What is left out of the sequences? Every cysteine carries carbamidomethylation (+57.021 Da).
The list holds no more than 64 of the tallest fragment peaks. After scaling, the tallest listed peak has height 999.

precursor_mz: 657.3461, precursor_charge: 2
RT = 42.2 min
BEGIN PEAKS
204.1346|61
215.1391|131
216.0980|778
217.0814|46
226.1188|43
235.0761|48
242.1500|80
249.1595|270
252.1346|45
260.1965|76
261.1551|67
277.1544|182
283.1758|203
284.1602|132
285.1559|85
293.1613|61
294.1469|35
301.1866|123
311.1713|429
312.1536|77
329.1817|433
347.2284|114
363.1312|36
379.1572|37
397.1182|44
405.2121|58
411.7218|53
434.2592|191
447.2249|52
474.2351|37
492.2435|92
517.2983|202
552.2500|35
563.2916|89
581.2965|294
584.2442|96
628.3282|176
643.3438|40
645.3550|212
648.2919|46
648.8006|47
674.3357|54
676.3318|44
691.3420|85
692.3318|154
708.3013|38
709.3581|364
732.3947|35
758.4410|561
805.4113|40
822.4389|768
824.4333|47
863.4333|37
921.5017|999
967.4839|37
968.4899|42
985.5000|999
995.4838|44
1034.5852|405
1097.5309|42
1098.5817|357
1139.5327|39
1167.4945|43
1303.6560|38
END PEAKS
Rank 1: NTLYLQM[Oxidation]SSLK
Est. probability: 0.99
Modified residues: oxidation on M7
Elemental formula: C57H96N14O19S
Error: +6.1 ppm
Bond coverage: 8 of 10
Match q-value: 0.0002
Measured neutral mass: 1312.678 Da
Order not fixed by the main ion series: N1-T2, L10-K11
Fragment matches: 215.1391 internal-TL, 216.0980 b2, 235.0761 internal-M[Oxidation]S, 242.1500 internal-LQ, 249.1595 internal-LY-CO, 260.1965 y2, 277.1544 internal-LY, 301.1866 a3, 311.1713 b3-H2O, 312.1536 b3-NH3, 329.1817 b3, 347.2284 y3, 363.1312 internal-QM[Oxidation]S, 405.2121 internal-YLQ, 411.7218 y7^2+, 434.2592 y4, 474.2351 b4-H2O, 492.2435 b4, 517.2983 y5-CH4SO, 552.2500 internal-YLQM[Oxidation], 563.2916 y5-H2O, 581.2965 y5, 645.3550 y6-CH4SO, 691.3420 y6-H2O, 692.3318 y6-NH3, 709.3581 y6, 758.4410 y7-CH4SO, 805.4113 y7-NH3, 822.4389 y7, 921.5017 y8-CH4SO, 967.4839 y8-H2O, 968.4899 y8-H2O isotope, 985.5000 y8, 1034.5852 y9-CH4SO, 1098.5817 y9

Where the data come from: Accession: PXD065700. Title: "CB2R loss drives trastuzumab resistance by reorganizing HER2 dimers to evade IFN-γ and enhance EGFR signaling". Species of origin: Homo sapiens. Cell lysis in GST buffer, co-immunoprecipitation (G-Sepharose or anti-HA beads), SDS-PAGE, in-gel trypsin digestion; nano Easy-nLC 1000 C18, 102-min gradient, Q Exactive DDA top 15; Mascot/Proteome Discoverer search. Recorded for this sample: strain: HEK293T; material: cells; genotype: HER2 overexpression. Digestion of the proteins employed trypsin. Spectra were acquired by HCD fragmentation; the instrument was Q Exactive.